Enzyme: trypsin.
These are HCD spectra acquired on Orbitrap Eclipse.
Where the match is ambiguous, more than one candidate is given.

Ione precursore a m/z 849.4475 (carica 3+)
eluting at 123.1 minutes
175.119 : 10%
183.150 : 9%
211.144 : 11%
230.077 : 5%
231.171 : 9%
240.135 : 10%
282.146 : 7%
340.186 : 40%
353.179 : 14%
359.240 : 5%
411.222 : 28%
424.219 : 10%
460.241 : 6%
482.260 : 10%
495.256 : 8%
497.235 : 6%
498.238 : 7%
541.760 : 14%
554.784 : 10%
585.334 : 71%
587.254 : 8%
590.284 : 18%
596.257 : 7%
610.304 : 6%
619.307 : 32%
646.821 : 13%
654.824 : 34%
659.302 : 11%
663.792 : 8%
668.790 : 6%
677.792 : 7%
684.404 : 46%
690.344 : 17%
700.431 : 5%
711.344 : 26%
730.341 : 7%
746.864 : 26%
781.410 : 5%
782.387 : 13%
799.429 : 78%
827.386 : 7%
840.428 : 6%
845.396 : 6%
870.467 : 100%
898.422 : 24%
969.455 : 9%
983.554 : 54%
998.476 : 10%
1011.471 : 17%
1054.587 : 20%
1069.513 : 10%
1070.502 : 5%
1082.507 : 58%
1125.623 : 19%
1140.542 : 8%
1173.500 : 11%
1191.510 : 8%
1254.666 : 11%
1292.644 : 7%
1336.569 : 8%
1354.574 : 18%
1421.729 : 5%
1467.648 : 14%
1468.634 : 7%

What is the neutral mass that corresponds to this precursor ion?
2545.321 Da, which is the difference m/z − 1.00728 multiplied by 3.

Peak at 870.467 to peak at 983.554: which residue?
The spacing comes out at 113.087. That corresponds to leucine or isoleucine (L/I), residue mass 113.084.

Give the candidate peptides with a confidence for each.
[Acetyl]-AAPAAADKGSEAPLEAALADVPELAR
Confidence: 90%
Alternative assignments: none in contention

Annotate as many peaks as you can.
175.119,y1
359.240,y3
585.334,y5
684.404,y6
799.429,y7
870.467,y8
983.554,y9
1054.587,y10
1125.623,y11
1254.666,y12
282.146,b3
353.179,b4
424.219,b5
495.256,b6
1011.471,b11
1082.507,b12
541.760,b12(2+)
590.284,b13(2+)
1292.644,b14
646.821,b14(2+)
711.344,b15(2+)
746.864,b16(2+)
782.387,b17(2+)
781.410,y7-H2O
497.235,b11-H2O(2+)
183.150,PL-CO internal
211.144,PL internal
240.135,APA internal
340.186,PLE internal
411.222,EAPL internal
482.260,PLEAA internal

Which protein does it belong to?
1,4-alpha-glucan-branching enzyme (Gbe1, A0A8C2N4G8), residues 2 to 27.

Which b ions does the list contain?
b3, b4, b5, b6, b11, b12, b13, b14, b15, b16 and b17.